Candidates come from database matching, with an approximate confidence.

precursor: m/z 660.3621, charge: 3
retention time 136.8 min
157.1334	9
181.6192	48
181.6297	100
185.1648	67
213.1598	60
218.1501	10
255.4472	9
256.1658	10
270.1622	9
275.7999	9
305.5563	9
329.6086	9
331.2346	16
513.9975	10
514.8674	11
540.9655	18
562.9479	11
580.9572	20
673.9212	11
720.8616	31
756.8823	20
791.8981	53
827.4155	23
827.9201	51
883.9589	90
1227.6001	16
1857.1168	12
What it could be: {"IVLAAAGGVC(+57.02)HDELLELAK": 0.90}
Calculated monoisotopic mass: 1978.0557 Da
Backbone bonds with an ion: 7 of 18
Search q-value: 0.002
Residues whose order the peaks leave open: I1-V2, G7-V9, C10-E16, A18-K19
Peak assignments: 185.1648 (a2); 213.1598 (b2); 218.1501 (y2); 256.1658 (int(LAA)); 331.2346 (y3); 720.8616 (y13++); 791.8981 (y15++); 827.4155 (y16++); 883.9589 (y17++); 1227.6001 (y10)

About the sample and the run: The origin of the sample is Cricetulus griseus. The sample: strain: CHO-K1GS (non-antibody producing); material: cell pellet; medium: CD FortiCHO with 4 mM L-glutamine; treatment: cycloheximide before harvest; dose: 100 µg/ml for 5 min; time: 96 h (exponential phase). Digestion of the proteins employed trypsin. Fragmentation was carried out by HCD, with Orbitrap Eclipse as the instrument.